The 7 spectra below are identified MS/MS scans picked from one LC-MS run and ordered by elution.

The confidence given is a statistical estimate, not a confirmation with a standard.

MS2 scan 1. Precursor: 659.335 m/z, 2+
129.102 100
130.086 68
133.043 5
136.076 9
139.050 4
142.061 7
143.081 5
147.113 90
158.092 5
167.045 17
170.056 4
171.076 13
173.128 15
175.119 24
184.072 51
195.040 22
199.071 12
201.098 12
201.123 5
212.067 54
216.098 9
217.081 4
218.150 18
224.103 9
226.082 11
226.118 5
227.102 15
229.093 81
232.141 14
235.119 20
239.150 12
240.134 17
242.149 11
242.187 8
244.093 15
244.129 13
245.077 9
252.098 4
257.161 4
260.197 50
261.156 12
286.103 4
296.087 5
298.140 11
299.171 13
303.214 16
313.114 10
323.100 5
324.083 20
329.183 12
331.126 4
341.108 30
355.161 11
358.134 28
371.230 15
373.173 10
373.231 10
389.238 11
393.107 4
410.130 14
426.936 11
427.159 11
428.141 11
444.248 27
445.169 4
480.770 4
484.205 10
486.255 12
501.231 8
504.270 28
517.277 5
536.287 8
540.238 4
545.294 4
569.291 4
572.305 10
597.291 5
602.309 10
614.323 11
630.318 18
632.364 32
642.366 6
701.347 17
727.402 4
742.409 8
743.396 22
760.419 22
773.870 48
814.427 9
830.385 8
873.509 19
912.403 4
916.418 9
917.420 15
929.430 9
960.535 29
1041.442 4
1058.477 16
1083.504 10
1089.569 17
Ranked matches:
* NNESLQKDEIK (99%)
Modified residues: none
Chemical formula: C54H92N16O22
Residues the ladder does not order: none
Fragment ions:
- 147.113: y1
- 260.197: y2
- 389.238: y3
- 504.270: y4
- 632.364: y5
- 760.419: y6
- 873.509: y7
- 960.535: y8
- 480.770: y8 2+
- 1089.569: y9
- 545.294: y9 2+
- 602.309: y10 2+
- 229.093: b2
- 358.134: b3
- 445.169: b4
- 929.430: b8
- 1058.477: b9
- 129.102: y1-H2O
- 130.086: y1-NH3
- 242.187: y2-H2O
- 371.230: y3-H2O
- 486.255: y4-H2O
- 742.409: y6-H2O
- 743.396: y6-NH3
- 536.287: y9-H2O 2+
- 212.067: b2-NH3
- 341.108: b3-NH3
- 427.159: b4-H2O
- 428.141: b4-NH3
- 540.238: b5-H2O
- 912.403: b8-NH3
- 1041.442: b9-NH3
- 201.098: a2
- 173.128: int. SL-CO
- 199.071: int. ES-H2O
- 201.123: int. SL
- 216.098: int. NE-CO
- 217.081: int. ES
- 226.082: int. NE-H2O
- 242.149: int. LQ
- 244.093: int. NE
- 244.129: int. KD
- 245.077: int. DE
- 257.161: int. QK
- 313.114: int. NES-H2O
- 329.183: int. SLQ
- 331.126: int. NES
- 355.161: int. KDE-H2O
- 373.173: int. KDE
- 501.231: int. QKDE

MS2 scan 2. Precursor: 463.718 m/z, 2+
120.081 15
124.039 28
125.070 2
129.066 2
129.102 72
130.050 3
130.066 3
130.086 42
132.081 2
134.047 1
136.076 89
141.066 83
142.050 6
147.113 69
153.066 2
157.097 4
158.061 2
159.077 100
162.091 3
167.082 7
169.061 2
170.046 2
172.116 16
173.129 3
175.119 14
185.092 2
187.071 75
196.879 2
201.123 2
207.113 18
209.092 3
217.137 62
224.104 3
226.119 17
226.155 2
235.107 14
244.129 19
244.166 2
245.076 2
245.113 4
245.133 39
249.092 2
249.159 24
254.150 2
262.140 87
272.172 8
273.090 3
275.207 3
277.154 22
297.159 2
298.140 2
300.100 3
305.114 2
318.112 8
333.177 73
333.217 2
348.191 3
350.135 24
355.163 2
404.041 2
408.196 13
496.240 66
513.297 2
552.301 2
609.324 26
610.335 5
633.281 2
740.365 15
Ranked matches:
* GEMLYADK (99%)
Modified residues: none
Chemical formula: C40H63N9O14S
Residues the ladder does not order: G1-E2
Fragment ions:
- 147.113: y1
- 262.140: y2
- 333.177: y3
- 496.240: y4
- 609.324: y5
- 740.365: y6
- 187.071: b2
- 318.112: b3
- 129.102: y1-H2O
- 130.086: y1-NH3
- 244.129: y2-H2O
- 245.113: y2-NH3
- 169.061: b2-H2O
- 300.100: b3-H2O
- 159.077: a2
- 207.113: int. YA-CO
- 217.137: int. ML-CO
- 235.107: int. YA
- 245.133: int. ML
- 249.159: int. LY-CO
- 277.154: int. LY
- 348.191: int. LYA
- 350.135: int. YAD
- 408.196: int. MLY
- 136.076: imm(Y)

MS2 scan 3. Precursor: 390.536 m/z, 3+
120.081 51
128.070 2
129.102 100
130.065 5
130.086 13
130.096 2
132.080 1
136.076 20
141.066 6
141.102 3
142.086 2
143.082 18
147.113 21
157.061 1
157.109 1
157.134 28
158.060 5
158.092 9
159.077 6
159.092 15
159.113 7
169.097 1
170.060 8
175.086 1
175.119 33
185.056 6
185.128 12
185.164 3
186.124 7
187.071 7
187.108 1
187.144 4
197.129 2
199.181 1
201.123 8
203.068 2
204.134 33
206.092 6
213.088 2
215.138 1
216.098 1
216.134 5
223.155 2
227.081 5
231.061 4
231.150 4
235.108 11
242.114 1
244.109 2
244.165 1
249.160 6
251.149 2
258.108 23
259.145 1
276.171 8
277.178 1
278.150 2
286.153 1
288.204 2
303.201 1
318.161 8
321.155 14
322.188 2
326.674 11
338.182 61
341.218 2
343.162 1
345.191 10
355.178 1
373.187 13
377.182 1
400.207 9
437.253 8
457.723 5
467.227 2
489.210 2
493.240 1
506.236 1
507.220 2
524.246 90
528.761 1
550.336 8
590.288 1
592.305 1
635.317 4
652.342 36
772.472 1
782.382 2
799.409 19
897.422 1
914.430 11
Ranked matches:
* LAADFKGEYR (99%)
Modified residues: none
Chemical formula: C53H80N14O16
Residues the ladder does not order: none
Fragment ions:
- 175.119: y1
- 338.182: y2
- 467.227: y3
- 524.246: y4
- 652.342: y5
- 326.674: y5 2+
- 799.409: y6
- 400.207: y6 2+
- 914.430: y7
- 457.723: y7 2+
- 493.240: y8 2+
- 528.761: y9 2+
- 185.128: b2
- 157.109: y1-H2O
- 158.092: y1-NH3
- 321.155: y2-NH3
- 506.236: y4-H2O
- 507.220: y4-NH3
- 635.317: y5-NH3
- 318.161: y5-NH3 2+
- 782.382: y6-NH3
- 157.134: a2
- 143.082: int. AA
- 159.077: int. AD-CO
- 186.124: int. KG
- 187.071: int. AD
- 258.108: int. AAD
- 276.171: int. FK
- 120.081: imm(F)
- 136.076: imm(Y)

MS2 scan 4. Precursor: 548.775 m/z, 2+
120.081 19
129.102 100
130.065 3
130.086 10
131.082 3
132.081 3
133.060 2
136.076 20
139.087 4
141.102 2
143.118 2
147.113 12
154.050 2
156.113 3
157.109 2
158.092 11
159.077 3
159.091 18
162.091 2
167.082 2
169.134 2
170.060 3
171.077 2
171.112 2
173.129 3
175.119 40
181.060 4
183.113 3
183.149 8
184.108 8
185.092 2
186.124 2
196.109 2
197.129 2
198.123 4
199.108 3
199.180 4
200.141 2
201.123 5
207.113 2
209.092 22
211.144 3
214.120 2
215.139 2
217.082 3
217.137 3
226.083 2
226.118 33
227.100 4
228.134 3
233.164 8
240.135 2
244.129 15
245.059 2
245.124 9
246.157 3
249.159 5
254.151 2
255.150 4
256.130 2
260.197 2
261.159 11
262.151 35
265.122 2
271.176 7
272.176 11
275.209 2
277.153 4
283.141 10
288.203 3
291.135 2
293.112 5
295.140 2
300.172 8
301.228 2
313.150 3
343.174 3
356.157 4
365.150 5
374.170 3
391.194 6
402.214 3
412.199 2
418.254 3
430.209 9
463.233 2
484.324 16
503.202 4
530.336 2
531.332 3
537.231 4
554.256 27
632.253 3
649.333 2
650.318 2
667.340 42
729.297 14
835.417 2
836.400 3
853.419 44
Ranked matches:
* DKWLYESR (99%)
Modified residues: none
Chemical formula: C50H73N13O15
Residues the ladder does not order: D1-K2
Fragment ions:
- 175.119: y1
- 262.151: y2
- 391.194: y3
- 554.256: y4
- 667.340: y5
- 853.419: y6
- 244.129: b2
- 430.209: b3
- 157.109: y1-H2O
- 158.092: y1-NH3
- 245.124: y2-NH3
- 374.170: y3-NH3
- 537.231: y4-NH3
- 649.333: y5-H2O
- 650.318: y5-NH3
- 835.417: y6-H2O
- 836.400: y6-NH3
- 226.118: b2-H2O
- 227.100: b2-NH3
- 412.199: b3-H2O
- 402.214: a3
- 217.082: int. ES
- 249.159: int. LY-CO
- 272.176: int. WL-CO
- 277.153: int. LY
- 293.112: int. YE
- 300.172: int. WL
- 463.233: int. WLY
- 136.076: imm(Y)
- 159.091: imm(W)

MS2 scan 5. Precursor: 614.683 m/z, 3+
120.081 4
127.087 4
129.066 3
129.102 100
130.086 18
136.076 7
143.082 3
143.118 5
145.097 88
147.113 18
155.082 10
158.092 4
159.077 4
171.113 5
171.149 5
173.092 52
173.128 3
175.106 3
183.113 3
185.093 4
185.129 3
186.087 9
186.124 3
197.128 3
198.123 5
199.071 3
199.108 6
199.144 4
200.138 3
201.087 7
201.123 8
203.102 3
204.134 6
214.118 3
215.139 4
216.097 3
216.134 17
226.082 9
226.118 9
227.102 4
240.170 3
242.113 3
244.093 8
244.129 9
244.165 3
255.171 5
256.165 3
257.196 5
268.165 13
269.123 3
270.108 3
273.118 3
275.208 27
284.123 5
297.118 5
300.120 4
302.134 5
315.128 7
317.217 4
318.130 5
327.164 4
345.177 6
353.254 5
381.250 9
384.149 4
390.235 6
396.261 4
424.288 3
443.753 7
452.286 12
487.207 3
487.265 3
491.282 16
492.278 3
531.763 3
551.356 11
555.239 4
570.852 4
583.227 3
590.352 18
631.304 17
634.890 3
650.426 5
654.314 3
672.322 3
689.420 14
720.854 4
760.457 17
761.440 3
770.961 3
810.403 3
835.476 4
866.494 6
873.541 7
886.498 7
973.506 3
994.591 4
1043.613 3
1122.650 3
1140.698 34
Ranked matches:
* TAENASKPGLLAVVTDKK (99%)
Modified residues: none
Chemical formula: C80H140N22O27
Residues the ladder does not order: T1-A2, N4-K7, P8-L10
Fragment ions:
- 147.113: y1
- 275.208: y2
- 390.235: y3
- 491.282: y4
- 590.352: y5
- 689.420: y6
- 760.457: y7
- 873.541: y8
- 1140.698: y11
- 570.852: y11 2+
- 770.961: y15 2+
- 835.476: y16 2+
- 173.092: b2
- 302.134: b3
- 129.102: y1-H2O
- 130.086: y1-NH3
- 257.196: y2-H2O
- 155.082: b2-H2O
- 284.123: b3-H2O
- 145.097: a2
- 143.118: int. GL-CO
- 158.092: int. NA-CO
- 159.077: int. AS
- 171.113: int. GL
- 171.149: int. VV-CO
- 173.128: int. VT-CO
- 183.113: int. VT-H2O
- 185.129: int. LA
- 186.087: int. NA
- 198.123: int. SK-H2O
- 199.144: int. VV
- 201.087: int. AE
- 201.123: int. VT
- 216.097: int. EN-CO
- 216.134: int. SK
- 226.082: int. EN-H2O
- 244.093: int. EN
- 244.129: int. DK
- 268.165: int. PGL
- 273.118: int. NAS
- 297.118: int. AEN-H2O
- 315.128: int. AEN
- 327.164: int. TDK-H2O
- 345.177: int. TDK
- 381.250: int. PGLL
- 396.261: int. KPGL
- 452.286: int. PGLLA
- 551.356: int. PGLLAV

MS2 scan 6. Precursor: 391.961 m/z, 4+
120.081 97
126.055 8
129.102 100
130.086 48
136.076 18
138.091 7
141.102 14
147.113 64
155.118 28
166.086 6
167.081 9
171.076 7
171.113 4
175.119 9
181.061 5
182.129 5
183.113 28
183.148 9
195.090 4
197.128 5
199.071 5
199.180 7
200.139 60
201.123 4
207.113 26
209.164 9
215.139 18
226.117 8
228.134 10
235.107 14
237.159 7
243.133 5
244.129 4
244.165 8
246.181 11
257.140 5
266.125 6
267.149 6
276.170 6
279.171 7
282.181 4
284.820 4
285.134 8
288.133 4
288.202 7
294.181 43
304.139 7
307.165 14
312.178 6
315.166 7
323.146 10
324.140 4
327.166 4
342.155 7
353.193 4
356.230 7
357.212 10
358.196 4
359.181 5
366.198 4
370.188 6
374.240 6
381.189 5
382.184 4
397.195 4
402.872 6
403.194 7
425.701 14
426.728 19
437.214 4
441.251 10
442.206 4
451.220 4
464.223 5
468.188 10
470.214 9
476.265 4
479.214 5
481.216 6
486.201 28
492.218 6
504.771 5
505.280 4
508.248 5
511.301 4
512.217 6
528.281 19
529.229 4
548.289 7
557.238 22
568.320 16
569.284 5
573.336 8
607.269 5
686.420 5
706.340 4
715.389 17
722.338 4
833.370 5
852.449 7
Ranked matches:
* NLLESGVHFGHQVK (99%)
Modified residues: none
Chemical formula: C70H109N21O20
Residues the ladder does not order: N1-L2, L3-E4
Fragment ions:
- 147.113: y1
- 246.181: y2
- 374.240: y3
- 511.301: y4
- 568.320: y5
- 715.389: y6
- 358.196: y6 2+
- 852.449: y7
- 426.728: y7 2+
- 284.820: y7 3+
- 476.265: y8 2+
- 504.771: y9 2+
- 548.289: y10 2+
- 228.134: b2
- 129.102: y1-H2O
- 130.086: y1-NH3
- 356.230: y3-H2O
- 357.212: y3-NH3
- 200.139: a2
- 226.117: int. SGV-H2O
- 244.129: int. SGV
- 323.146: int. GHQ
- 342.155: int. HFG
- 381.189: int. SGVH
- 470.214: int. FGHQ
- 479.214: int. HFGH
- 120.081: imm(F)

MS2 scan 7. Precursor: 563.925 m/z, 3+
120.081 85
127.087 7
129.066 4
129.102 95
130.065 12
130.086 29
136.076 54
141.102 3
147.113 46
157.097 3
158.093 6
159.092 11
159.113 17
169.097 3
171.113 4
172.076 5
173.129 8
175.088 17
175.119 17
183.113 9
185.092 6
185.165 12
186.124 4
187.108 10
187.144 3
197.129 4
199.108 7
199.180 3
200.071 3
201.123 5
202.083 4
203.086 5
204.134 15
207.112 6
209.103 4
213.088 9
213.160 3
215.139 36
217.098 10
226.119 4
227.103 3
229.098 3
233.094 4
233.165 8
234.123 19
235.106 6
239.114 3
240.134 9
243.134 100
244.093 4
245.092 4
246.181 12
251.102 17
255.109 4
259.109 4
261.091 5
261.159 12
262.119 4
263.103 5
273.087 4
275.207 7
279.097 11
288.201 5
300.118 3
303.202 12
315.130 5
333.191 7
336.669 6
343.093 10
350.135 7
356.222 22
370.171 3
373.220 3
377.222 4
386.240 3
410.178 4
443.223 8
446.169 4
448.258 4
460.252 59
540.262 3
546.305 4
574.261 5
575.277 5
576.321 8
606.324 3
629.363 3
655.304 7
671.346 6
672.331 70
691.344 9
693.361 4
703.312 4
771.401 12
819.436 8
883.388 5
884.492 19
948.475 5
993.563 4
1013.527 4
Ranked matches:
* NFDYAMEKDGAAMVK (99%)
Modified residues: none
Chemical formula: C73H112N18O24S2
Residues the ladder does not order: N1-F2, D3-A5, G10-A11
Fragment ions:
- 147.113: y1
- 246.181: y2
- 377.222: y3
- 448.258: y4
- 576.321: y6
- 691.344: y7
- 819.436: y8
- 948.475: y9
- 540.262: y10 2+
- 262.119: b2
- 129.102: y1-H2O
- 130.086: y1-NH3
- 245.092: b2-NH3
- 234.123: a2
- 244.093: int. DGA
- 315.130: int. DGAA
- 350.135: int. DYA
- 120.081: imm(F)
- 136.076: imm(Y)

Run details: The sample was prepared from Treponema denticola ATCC 35405. Sample details: strain: ATCC 35405. The protease used was trypsin. The instrument used was Q Exactive.